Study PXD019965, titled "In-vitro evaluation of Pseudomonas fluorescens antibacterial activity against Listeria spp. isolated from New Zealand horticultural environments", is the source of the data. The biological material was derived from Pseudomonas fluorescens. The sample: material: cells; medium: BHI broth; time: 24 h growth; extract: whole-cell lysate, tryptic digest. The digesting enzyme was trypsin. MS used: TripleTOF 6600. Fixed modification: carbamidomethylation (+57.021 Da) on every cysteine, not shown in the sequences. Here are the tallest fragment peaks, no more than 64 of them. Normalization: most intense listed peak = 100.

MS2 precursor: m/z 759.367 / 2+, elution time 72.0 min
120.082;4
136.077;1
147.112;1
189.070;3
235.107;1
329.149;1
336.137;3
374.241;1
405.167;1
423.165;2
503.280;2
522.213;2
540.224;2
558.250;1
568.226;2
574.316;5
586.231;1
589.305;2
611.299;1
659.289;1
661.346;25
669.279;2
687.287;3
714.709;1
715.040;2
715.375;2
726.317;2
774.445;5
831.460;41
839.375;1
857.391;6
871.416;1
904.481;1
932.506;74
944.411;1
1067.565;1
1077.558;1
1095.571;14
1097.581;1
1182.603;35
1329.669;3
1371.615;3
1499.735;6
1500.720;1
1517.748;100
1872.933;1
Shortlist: {"GMFSYTGLSAEQVK": "almost certain, 99%"}
Mods: none | Theoretical neutral mass: 1516.7232 Da | Backbone bonds with an ion: 11 of 13
Annotated peaks: 120.082 = imm(F), 136.077 = imm(Y), 147.112 = y1, 189.070 = b2, 235.107 = internal FS, 336.137 = b3, 374.241 = y3, 405.167 = b4-H2O, 423.165 = b4, 503.280 = y4, 568.226 = b5-H2O, 574.316 = y5, 586.231 = b5, 659.289 = a6, 661.346 = y6, 669.279 = b6-H2O, 687.287 = b6, 774.445 = y7, 831.460 = y8, 839.375 = b8-H2O, 857.391 = b8, 932.506 = y9, 944.411 = b9, 1077.558 = y10-H2O, 1095.571 = y10, 1182.603 = y11, 1329.669 = y12, 1371.615 = b13